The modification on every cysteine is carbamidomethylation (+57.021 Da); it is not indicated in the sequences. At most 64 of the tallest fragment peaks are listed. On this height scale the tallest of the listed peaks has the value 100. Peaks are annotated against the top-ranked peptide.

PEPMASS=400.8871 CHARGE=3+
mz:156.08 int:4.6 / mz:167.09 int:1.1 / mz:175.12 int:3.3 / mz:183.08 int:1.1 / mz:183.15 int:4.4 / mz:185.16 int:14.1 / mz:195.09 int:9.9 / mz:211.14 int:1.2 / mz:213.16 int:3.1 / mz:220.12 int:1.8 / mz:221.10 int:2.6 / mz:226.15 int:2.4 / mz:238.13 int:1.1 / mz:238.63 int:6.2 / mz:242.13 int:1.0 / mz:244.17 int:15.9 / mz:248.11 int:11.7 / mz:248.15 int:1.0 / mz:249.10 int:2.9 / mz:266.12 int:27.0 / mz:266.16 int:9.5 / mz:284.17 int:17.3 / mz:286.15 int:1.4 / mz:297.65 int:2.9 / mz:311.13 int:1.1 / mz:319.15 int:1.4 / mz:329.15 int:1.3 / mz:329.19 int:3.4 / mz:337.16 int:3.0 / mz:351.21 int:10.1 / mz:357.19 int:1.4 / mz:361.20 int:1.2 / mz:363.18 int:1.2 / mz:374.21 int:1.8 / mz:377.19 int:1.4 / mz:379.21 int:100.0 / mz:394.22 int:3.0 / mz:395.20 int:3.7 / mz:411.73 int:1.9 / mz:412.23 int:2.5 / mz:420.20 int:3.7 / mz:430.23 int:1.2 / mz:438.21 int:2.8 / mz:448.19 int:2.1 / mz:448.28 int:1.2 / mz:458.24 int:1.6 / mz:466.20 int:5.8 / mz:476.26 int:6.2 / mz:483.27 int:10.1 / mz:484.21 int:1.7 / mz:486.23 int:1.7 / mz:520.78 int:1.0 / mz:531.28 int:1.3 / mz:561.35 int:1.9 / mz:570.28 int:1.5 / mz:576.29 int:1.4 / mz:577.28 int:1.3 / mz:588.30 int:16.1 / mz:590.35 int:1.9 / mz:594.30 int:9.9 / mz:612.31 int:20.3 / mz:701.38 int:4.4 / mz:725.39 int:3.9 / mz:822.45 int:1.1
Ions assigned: 167.09: a2; 183.15: int LP-28; 195.09: b2; 211.14: int LP; 238.13: a3; 238.63: b5^2+; 242.13: y4^2+; 248.11: b3-18; 266.12: b3; 266.16: y2-18; 284.17: y2; 297.65: y5-18^2+; 311.13: int EAQ-18; 329.15: int EAQ; 337.16: int AQH; 351.21: a4; 361.20: b4-18; 379.21: b4; 394.22: y3-18; 395.20: y3-17; 411.73: y7^2+; 412.23: y3; 466.20: int EAQH; 476.26: b5; 483.27: y4; 594.30: y5-18; 612.31: y5; 725.39: y6; 822.45: y7
Match: HGALPIEAQHK
How sure: 99%
Other contenders: none in contention
Mods: none; Elemental formula: C53H85N17O15; Theoretical neutral mass: 1199.6411 Da; Precursor error: -1.4 ppm; Protein match: 3-methylmercaptopropionyl-CoA ligase (dmdB, Q5LRT0); Precursor neutral mass: 1199.639 Da; Residues whose order the peaks leave open: H1-G2, H10-K11
Likely co-fragmented peptide: VLGTGEPK [z=2] - 213.16: b2; 244.17: y2; 430.23: y4; 531.28: y5; 588.30: y6; 701.38: y7

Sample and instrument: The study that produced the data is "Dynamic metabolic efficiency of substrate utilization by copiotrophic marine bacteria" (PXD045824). Species in the dataset: Alteromonas macleodii and Ruegeria pomeroyi DSS-3. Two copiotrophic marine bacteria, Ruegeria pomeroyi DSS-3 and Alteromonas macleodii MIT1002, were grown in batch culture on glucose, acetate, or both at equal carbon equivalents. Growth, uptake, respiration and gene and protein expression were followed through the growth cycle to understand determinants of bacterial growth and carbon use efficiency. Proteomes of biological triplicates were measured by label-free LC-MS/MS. Conditions of this sample: strain: DSS-3; material: cells; medium: acetate. Proteolysis was carried out with trypsin. Instrument: Orbitrap Fusion.